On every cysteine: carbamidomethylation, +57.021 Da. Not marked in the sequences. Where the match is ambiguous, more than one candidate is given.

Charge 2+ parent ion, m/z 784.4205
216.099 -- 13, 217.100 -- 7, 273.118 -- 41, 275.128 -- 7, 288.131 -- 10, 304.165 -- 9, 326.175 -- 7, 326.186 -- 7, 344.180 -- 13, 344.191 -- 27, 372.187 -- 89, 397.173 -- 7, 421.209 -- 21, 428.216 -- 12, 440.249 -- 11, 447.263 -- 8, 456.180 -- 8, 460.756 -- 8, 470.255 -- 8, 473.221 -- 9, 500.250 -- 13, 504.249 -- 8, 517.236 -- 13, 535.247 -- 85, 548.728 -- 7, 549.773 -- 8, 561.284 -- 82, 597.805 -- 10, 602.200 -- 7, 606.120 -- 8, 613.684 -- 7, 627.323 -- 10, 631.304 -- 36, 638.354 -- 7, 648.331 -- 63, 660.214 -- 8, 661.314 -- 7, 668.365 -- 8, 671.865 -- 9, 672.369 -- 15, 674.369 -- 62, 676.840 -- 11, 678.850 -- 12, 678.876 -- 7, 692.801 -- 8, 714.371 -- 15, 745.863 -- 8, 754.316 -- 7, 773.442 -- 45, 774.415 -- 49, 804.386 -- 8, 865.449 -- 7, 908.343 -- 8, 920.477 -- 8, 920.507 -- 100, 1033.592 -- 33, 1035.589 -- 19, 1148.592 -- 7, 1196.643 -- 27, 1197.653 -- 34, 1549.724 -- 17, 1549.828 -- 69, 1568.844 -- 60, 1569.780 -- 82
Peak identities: 920.507 y_8+; 372.187 b_4+; 535.247 b_5+; 561.284 y_5+; 648.331 b_6+; 674.369 y_6+; 773.442 y_7+; 273.118 b_3+; 631.304 b_6-NH3+; 1197.653 y_10+ isotope; 1033.592 y_9+; 1196.643 y_10+; 344.191 a_4+; 421.209 int TGVY; 216.099 b_2+; 517.236 b_5-H2O+; 668.365 y_12-NH3++; 460.756 y_8++
Peptide call: NTGVYIFVIDGEIK (very strong, 99%)
Mods: none
Elemental formula: C73H114N16O22
Mass error: -1.9 ppm
Explained intensity: 55%
Cleavages seen: 8 of 13
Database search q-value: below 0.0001
Protein match: Pirin domain protein (Amuc_1827, B2UN34)
Residues: 182-195
Protein's organism: Akkermansia muciniphila
Neutral mass: 1566.826 Da

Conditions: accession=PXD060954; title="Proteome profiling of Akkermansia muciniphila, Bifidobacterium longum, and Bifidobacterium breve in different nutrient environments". The specimen is from Akkermansia muciniphila ATCC BAA-835. Sample conditions: strain: ATCC BAA-835; treatment: monoculture; medium: BHI base medium; material: cell pellet; time: 24 h. Digest: trypsin. Run on timsTOF Pro.